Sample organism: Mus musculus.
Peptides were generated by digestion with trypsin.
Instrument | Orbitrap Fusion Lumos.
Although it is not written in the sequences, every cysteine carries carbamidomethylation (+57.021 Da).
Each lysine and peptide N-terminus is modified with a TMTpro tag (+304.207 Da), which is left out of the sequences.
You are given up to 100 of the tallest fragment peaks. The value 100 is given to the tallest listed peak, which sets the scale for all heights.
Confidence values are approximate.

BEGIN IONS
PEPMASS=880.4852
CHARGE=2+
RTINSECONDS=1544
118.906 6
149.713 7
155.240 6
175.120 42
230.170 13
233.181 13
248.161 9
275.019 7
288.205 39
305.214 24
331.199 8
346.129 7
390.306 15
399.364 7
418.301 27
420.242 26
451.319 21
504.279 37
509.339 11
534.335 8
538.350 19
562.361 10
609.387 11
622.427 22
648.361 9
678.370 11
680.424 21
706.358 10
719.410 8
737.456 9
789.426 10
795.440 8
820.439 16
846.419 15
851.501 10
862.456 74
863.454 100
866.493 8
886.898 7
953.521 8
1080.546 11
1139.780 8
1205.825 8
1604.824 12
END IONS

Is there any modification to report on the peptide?
No.

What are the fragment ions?
intact tag = 305.214, a1 = 390.306, b1 = 418.301, y1 = 451.319, y2 = 538.350, y3 = 609.387, y4 = 680.424, y6 = 866.493, y7 = 953.521, b9 = 1080.546

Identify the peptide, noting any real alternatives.
IGSASSSADAASK (confidence 90%)

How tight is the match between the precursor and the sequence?
Theoretical m/z = 880.4877, thus error = -2.9 ppm.

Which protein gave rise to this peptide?
Dual E2 ubiquitin-conjugating enzyme/E3 ubiquitin-protein ligase BIRC6 (Birc6, O88738), residues 3970 to 3982.